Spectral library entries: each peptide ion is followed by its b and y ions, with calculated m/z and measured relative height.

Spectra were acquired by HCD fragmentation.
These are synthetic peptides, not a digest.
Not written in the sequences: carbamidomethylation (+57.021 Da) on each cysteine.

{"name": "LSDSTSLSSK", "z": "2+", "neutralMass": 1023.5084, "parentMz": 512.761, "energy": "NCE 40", "Mz": [147.11, 201.12, 234.14, 261.15, 321.18, 434.26, 504.23, 521.29, 622.34, 709.37, 824.40, 911.43], "y": [772, 668, 482, 77, 1000, 347, 134, 383, 271, 564, 651, 899], "assignment": ["y(1)", "b(2)", "y(2)", "y(5)^2", "y(3)", "y(4)", "b(5)", "y(5)", "y(6)", "y(7)", "y(8)", "y(9)"]}

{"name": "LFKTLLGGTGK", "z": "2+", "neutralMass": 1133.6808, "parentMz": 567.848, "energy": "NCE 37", "Mz": [147.11, 204.13, 261.16, 305.18, 362.20, 389.25, 415.76, 419.22, 437.77, 490.30, 511.31, 532.31, 603.39, 645.39, 716.47, 746.44, 773.49, 830.51, 874.54, 1021.60], "y": [141, 298, 122, 206, 230, 38, 8, 879, 267, 126, 77, 662, 49, 482, 15, 1000, 6, 17, 454, 80], "assignment": ["y(1)", "y(2)", "b(2)", "y(3)", "y(4)", "b(3)", "b(8)^2", "y(5)", "y(9)^2", "b(4)", "y(10)^2", "y(6)", "b(5)", "y(7)", "b(6)", "y(8)", "b(7)", "b(8)", "y(9)", "y(10)"]}

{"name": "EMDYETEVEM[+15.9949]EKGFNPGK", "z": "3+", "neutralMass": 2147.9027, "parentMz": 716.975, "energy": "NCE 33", "Mz": [147.11, 204.13, 261.09, 301.19, 376.12, 415.23, 576.77, 619.32, 626.31, 690.83, 741.35, 747.41, 805.87, 876.46, 887.40, 944.92, 1023.49, 1152.54, 1251.60], "y": [234, 189, 126, 1000, 58, 197, 142, 247, 268, 189, 508, 123, 265, 157, 43, 157, 135, 152, 53], "assignment": ["y(1)", "y(2)", "b(2)", "y(3)", "b(3)", "y(4)", "y(10)^2", "y(6)", "y(11)^2", "y(12)^2", "y(13)^2", "y(7)", "y(14)^2", "y(8)", "y(15)^2", "y(16)^2", "y(9)", "y(10)", "y(11)"]}